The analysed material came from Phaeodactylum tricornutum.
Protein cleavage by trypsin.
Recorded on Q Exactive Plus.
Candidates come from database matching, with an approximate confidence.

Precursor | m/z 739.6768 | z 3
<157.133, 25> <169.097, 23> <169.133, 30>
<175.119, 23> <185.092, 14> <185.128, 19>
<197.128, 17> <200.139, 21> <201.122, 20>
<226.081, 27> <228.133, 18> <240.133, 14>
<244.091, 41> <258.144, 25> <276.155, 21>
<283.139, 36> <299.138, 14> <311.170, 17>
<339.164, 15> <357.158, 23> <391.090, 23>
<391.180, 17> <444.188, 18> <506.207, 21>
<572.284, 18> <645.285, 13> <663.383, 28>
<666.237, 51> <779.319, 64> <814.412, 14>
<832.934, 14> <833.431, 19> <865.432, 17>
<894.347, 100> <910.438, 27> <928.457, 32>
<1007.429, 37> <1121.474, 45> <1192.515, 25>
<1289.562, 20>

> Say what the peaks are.
169.10 [internal PA]; 169.13 [internal PV-CO]; 185.09 [internal SP]; 197.13 [internal PV]; 200.14 [internal NL-CO]; 226.08 [b2-H2O]; 228.13 [internal NL]; 244.09 [b2]; 258.14 [y2-H2O]; 276.16 [y2]; 283.14 [internal PAN]; 339.16 [b3-H2O]; 357.16 [internal PVC[Carbamidomethyl]]; 391.09 [internal C[Carbamidomethyl]DD]; 391.18 [y3]; 444.19 [internal PVC[Carbamidomethyl]S]; 506.21 [y4]; 645.29 [y11^2]; 663.38 [b6-H2O]; 666.24 [y5]; 779.32 [y6]; 894.35 [y7]; 910.44 [b8-H2O]; 928.46 [b8]; 1007.43 [y8]; 1121.47 [y9]; 1192.52 [y10]; 1289.56 [y11]

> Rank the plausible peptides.
ENLKPVC[Carbamidomethyl]SPANLDLC[Carbamidomethyl]DDEK (near certain)

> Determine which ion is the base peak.
Peak m/z 894.347 -> y7: the last 7 residues (DLCDDEK), charge 1+.